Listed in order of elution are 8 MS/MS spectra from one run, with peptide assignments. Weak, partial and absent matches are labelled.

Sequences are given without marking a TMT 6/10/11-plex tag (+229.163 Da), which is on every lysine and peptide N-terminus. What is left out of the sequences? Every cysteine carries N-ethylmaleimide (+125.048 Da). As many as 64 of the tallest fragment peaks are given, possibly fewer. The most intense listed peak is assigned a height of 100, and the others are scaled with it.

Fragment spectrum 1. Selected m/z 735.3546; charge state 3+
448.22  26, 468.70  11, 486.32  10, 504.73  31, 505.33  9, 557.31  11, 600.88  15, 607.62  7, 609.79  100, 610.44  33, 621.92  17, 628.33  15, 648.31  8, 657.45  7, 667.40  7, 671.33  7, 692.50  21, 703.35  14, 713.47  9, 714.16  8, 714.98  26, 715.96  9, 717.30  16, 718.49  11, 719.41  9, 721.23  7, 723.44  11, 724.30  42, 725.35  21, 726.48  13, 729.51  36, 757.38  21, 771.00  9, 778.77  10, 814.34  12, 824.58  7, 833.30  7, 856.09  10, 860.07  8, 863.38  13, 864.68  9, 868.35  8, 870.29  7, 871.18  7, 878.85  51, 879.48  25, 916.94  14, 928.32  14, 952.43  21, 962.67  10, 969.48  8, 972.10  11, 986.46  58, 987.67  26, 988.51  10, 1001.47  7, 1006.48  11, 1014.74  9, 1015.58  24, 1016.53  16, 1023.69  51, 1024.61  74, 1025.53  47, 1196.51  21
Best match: AANAAENDFSVSQAEVSSR with a sodium ion in place of a proton (+21.982 Da) (unlocalised) (prob. 90%)
Protein: ATP-binding cassette sub-family F member 1 (Abcf1, Q6P542) | Protein positions: 268-286 | Precursor neutral mass: 2203.042 Da
Assigned peaks: 448.22: y4 | 648.31: y6 | 863.38: y8 | 1196.51: y11 | 667.40: y12++ | 724.30: y13++ | 824.58: y15++ | 860.07: y16++ | 916.94: y17++ | 952.43: y18++ | 486.32: b3 | 557.31: b4 | 628.33: b5 | 757.38: b6 | 871.18: b7 | 504.73: b8++ | 621.92: b10++ | 671.33: b11++ | 714.98: b12++ | 778.77: b13++ | 814.34: b14++ | 878.85: b15++ | 928.32: b16++ | 972.10: b17++ | 1015.58: b18++ | 1006.48: b18-H2O++ | 729.51: precursor-H2O+++

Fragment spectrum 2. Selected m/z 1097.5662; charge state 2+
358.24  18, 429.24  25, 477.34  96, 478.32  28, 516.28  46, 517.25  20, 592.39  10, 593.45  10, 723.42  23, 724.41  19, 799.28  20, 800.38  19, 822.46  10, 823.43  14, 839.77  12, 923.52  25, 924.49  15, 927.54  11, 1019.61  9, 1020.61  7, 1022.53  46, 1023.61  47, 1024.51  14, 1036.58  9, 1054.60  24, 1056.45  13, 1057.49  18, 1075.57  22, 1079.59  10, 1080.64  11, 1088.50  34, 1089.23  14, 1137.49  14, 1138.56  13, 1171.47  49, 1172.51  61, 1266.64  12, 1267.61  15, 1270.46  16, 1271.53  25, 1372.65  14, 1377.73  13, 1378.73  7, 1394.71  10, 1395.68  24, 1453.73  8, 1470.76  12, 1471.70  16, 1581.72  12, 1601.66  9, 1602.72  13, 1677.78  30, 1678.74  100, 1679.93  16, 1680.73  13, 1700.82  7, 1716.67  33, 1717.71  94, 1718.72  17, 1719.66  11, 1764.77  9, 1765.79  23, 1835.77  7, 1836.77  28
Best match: QASPGEQEDVTVMDTK with an M+1 precursor (prob. 99%)
Calculated mass: 2192.1037 Da | Protein: Inositol 1,4,5-trisphosphate-gated calcium channel ITPR2 (Itpr2, Q9Z329) | Protein positions: 955-970 | Precursor neutral mass: 2193.118 Da (M+1 peak)
Assigned peaks: 477.34: y2 | 592.39: y3 | 723.42: y4 | 822.46: y5 | 923.52: y6 | 1022.53: y7 | 1137.49: y8 | 1266.64: y9 | 1394.71: y10 | 1677.78: y13 | 1764.77: y14 | 1835.77: y15 | 358.24: b1 | 429.24: b2 | 516.28: b3 | 799.28: b6 | 927.54: b7 | 1056.45: b8 | 1171.47: b9 | 1270.46: b10 | 1470.76: b12 | 1601.66: b13 | 1716.67: b14 | 1377.73: y10-NH3 | 1453.73: b12-NH3 | 1088.50: precursor-H2O++ | 478.32: y2 isotope | 517.25: b3 isotope | 924.49: y6 isotope | 1378.73: y10-NH3 isotope

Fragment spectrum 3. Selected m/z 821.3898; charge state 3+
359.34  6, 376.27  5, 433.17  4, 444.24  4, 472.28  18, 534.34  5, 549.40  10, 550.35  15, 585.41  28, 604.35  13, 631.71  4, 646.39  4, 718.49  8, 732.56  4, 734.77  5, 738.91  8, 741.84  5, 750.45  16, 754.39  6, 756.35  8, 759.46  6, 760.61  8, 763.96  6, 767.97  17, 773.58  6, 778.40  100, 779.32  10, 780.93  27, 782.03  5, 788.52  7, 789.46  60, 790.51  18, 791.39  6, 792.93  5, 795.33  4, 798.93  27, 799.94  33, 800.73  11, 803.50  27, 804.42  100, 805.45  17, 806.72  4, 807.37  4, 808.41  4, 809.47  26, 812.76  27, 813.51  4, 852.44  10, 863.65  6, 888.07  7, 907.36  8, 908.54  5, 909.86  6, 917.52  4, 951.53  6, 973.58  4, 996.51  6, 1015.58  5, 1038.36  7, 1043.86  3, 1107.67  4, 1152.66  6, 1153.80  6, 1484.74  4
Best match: SCSGVEFS[Formyl]TSGSSNTDTGK (prob. 10%); alternatively SCSGVEFSTS[Formyl]GSSNTDTGK (prob. 10%); alternatively SCSGVEFST[Formyl]SGSSNTDTGK (prob. 5%); alternatively something else (prob. 75%)
The doubt is over which residue is modified.
Precursor neutral mass: 2461.148 Da
Assigned peaks for the leading candidate: 376.27: y1 | 534.34: y3 | 750.45: y5 | 951.53: y7 | 1038.36: y8 | 773.58: y13++ | 788.52: b5 | 917.52: b6 | 756.35: b12++ | 799.94: b13++ | 1015.58: b17++ | 1043.86: b18++ | 359.34: y1-NH3 | 604.35: a3

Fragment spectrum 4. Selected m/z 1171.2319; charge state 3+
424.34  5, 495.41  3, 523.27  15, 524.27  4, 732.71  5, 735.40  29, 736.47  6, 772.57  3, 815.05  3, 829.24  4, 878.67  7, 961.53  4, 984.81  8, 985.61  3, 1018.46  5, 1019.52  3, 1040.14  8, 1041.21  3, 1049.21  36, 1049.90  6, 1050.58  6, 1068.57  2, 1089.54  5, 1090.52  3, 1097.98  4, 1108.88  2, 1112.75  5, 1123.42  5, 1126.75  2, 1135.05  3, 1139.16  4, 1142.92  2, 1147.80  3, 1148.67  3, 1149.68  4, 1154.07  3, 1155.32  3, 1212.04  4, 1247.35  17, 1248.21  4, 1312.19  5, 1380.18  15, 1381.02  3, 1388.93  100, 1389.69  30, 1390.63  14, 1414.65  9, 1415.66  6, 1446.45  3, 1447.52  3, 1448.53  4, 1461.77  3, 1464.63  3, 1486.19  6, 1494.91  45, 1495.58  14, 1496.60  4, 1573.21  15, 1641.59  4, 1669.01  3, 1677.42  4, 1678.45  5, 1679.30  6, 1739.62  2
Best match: HGVPDGPEAPLDELVGAYPNYNEEEEERR with an M+1 precursor (prob. 85%); alternatively HGVPDGPEAPLDELVGAYPN[Deamidated]YNEEEEERR (prob. 10%)
The 1 Da shift has two readings: isotope or deamidation.
Calculated mass: 3509.6538 Da | Protein: Protein unc-93 homolog B1 (Unc93b1, Q8VCW4) | Protein positions: 23-51 | Precursor neutral mass: 3510.674 Da (M+1 peak)
Assigned peaks for the leading candidate: 1464.63: y11 | 1049.21: y17++ | 1247.35: y21++ | 1388.93: y24++ | 1494.91: y26++ | 1573.21: y28++ | 523.27: b3 | 735.40: b5 | 1018.46: b8 | 1089.54: b9 | 1414.65: b12 | 1461.77: b25++ | 1669.01: b28++ | 1447.52: y11-NH3 | 495.41: a3 | 524.27: b3 isotope | 736.47: b5 isotope | 1019.52: b8 isotope | 1415.66: b12 isotope

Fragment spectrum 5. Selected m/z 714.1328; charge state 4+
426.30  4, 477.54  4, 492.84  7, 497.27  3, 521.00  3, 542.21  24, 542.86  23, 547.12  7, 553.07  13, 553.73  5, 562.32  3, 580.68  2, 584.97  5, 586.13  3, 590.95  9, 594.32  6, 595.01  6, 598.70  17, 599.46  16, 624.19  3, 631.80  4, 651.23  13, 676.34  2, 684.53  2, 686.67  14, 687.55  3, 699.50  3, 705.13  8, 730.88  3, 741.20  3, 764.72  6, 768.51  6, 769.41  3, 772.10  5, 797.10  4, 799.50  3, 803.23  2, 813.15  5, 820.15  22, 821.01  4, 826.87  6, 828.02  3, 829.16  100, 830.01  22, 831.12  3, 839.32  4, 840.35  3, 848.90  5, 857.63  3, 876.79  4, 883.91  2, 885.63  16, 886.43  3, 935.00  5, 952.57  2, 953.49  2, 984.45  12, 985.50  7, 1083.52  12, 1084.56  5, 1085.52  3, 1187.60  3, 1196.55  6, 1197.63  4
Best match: LVCEGQVLPEM[Oxidation]EIHLQTDAK with an M+1 precursor (prob. 75%); alternatively LVCEGQVLP[Oxidation]EMEIHLQTDAK with an M+1 precursor (prob. 15%); alternatively something else (prob. 10%)
The doubt is over which residue is modified.
Protein: Heat shock protein 75 kDa, mitochondrial (Trap1, Q9CQN1) | Protein positions: 133-152 | Precursor neutral mass: 2852.502 Da (M+1 peak)
Assigned peaks for the leading candidate: 562.32: y3 | 829.16: y12++ | 553.07: y12+++ | 885.63: y13++ | 590.95: y13+++ | 935.00: y14++ | 799.50: b4 | 984.45: b6 | 1083.52: b7 | 542.21: b7++ | 1196.55: b8 | 820.15: y12-H2O++ | 985.50: b6 isotope | 1084.56: b7 isotope | 1197.63: b8 isotope

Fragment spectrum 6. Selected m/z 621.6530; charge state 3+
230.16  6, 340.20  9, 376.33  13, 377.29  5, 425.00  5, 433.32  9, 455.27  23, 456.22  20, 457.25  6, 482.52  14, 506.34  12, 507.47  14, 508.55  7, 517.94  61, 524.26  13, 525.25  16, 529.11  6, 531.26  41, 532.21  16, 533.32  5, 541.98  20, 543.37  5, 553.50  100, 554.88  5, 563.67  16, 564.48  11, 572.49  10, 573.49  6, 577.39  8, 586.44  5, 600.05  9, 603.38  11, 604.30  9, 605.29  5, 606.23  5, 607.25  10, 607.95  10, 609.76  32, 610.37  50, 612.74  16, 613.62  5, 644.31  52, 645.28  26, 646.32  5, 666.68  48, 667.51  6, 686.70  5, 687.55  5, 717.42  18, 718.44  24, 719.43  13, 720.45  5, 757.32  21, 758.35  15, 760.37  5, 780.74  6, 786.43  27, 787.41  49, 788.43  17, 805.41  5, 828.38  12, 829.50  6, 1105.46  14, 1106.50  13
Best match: NDIFEDAAILCQR with an M+1 precursor (prob. 90%)
Calculated mass: 1860.9243 Da | Protein: Exocyst complex component 5 (Exoc5, Q3TPX4) | Protein positions: 244-256 | Precursor neutral mass: 1861.937 Da (M+1 peak)
Assigned peaks: 531.26: y3 | 644.31: y4 | 757.32: y5 | 828.38: y6 | 482.52: b6++ | 517.94: b7++ | 1105.46: b8 | 553.50: b8++ | 609.76: b9++ | 666.68: b10++ | 572.49: y9++ or b3 | 532.21: y3 isotope | 645.28: y4 isotope | 829.50: y6 isotope

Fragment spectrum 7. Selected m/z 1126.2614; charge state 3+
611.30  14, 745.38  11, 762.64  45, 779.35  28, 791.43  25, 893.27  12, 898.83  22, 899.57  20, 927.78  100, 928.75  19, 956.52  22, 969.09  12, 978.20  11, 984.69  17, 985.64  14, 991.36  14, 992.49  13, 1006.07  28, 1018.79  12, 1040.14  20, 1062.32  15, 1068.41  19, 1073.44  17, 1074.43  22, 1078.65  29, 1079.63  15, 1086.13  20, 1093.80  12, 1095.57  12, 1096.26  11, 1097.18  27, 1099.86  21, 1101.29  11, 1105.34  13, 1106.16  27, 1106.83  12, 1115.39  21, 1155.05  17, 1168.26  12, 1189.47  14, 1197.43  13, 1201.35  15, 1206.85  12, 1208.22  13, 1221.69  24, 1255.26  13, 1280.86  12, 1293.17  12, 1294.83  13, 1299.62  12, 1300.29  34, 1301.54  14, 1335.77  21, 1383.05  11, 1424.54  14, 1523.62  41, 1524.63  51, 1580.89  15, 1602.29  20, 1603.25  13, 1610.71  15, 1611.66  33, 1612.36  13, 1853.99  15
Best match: MTAMDNASKN[Deamidated]ASDMIDKLTLTFNR (prob. 90%)
Calculated mass: 3375.7445 Da | Protein: ATP synthase F(1) complex subunit gamma, mitochondrial (Atp5f1c, Q91VR2) | Protein positions: 254-277 | Precursor neutral mass: 3375.762 Da
Assigned peaks: 1221.69: y8 | 611.30: y8++ | 1580.89: y11 | 1853.99: y14 | 927.78: y14++ | 1299.62: y19++ | 779.35: b5 | 893.27: b6 | 1523.62: b10 | 762.64: b10++ | 898.83: b13++ | 1078.65: b16++ | 1602.29: b23++ | 1068.41: b23+++

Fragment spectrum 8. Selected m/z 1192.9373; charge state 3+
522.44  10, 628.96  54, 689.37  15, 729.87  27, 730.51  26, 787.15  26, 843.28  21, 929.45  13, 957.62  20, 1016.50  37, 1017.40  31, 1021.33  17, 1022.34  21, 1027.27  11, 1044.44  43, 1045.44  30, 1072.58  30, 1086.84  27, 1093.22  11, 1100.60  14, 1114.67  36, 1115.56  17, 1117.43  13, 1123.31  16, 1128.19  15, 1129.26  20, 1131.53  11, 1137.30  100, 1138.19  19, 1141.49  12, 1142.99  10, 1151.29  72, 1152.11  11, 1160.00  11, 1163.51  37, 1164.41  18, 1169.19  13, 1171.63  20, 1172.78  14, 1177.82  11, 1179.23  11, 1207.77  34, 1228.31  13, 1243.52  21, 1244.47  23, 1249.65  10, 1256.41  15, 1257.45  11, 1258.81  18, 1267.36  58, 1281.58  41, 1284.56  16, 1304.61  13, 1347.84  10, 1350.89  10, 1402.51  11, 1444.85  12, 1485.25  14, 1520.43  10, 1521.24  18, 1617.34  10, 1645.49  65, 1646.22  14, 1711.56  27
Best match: DLLNKVDSDNLCTEEIFPT[Formyl]EGAGTDLR (prob. 45%); alternatively DLLNKVDSDNLCT[Formyl]EEIFPTEGAGTDLR (prob. 35%); alternatively something else (prob. 20%)
The doubt is over which residue is modified.
Precursor neutral mass: 3575.790 Da
Assigned peaks for the leading candidate: 689.37: y7 | 1044.44: y10 | 1304.61: y12 | 1117.43: y19++ | 628.96: b7++ | 729.87: b9++ | 787.15: b10++ | 957.62: b12++ | 1072.58: b14++ | 1137.30: b15++ | 1267.36: b17++ | 1444.85: b20++ | 1645.49: b25++ | 929.45: y9-H2O | 1128.19: b15-H2O++ | 1045.44: y10 isotope

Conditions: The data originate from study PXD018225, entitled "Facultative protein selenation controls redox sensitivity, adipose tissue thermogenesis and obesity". Biological source: Mus musculus. The study developed a mass spectrometric method to detect selenium incorporated into proteins in place of sulfur, focusing on thermogenic adipose tissue in mice. It examined facultative selenocysteine incorporation at cysteine sites such as UCP1 C253 and the effect of dietary selenium supplementation. Digest: trypsin. Tandem mass spectra were obtained on LTQ Orbitrap Velos by means of CID fragmentation. Fragment m/z values are accurate only to about 0.5.